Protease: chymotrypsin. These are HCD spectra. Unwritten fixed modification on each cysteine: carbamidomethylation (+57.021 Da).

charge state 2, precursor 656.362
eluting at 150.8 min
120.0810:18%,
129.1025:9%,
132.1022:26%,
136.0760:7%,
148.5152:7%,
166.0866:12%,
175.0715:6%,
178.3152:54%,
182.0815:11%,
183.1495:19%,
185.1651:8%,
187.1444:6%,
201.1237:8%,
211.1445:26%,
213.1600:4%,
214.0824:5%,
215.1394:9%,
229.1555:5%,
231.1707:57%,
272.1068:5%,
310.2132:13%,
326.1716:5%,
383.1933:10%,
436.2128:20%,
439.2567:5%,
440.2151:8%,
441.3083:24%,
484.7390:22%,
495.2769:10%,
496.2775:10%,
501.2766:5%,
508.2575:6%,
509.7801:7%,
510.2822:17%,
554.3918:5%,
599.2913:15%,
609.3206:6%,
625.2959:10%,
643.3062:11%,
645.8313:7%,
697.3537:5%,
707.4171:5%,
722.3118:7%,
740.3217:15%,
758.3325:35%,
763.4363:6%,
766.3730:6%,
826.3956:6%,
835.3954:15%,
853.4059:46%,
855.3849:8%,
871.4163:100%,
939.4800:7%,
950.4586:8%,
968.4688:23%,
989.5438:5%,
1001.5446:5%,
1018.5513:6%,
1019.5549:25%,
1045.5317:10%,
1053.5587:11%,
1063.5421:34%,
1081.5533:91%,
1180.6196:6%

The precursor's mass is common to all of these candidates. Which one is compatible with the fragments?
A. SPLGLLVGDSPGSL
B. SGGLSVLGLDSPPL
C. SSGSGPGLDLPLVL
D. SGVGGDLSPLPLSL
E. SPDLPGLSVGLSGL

Candidate C: SSGSGPGLDLPLVL. The counts of b and y ions that match are 2 for A, 4 for B, 11 for C, 2 for D and 2 for E.

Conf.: firm
Annotation:
132.10	y1
231.17	y2
441.31	y4
554.39	y5
175.07	b2
643.31	b8
758.33	b9
871.42	b10
968.47	b11
1081.55	b12
1180.62	b13
213.16	y2-H2O
214.08	b3-H2O
625.30	b8-H2O
740.32	b9-H2O
853.41	b10-H2O
950.46	b11-H2O
1063.54	b12-H2O
1053.56	a12
183.15	internal LP-CO
211.14	internal LP
310.21	internal PLV
326.17	internal DLP
383.19	internal PGLD
439.26	internal LDLP
496.28	internal PGLDL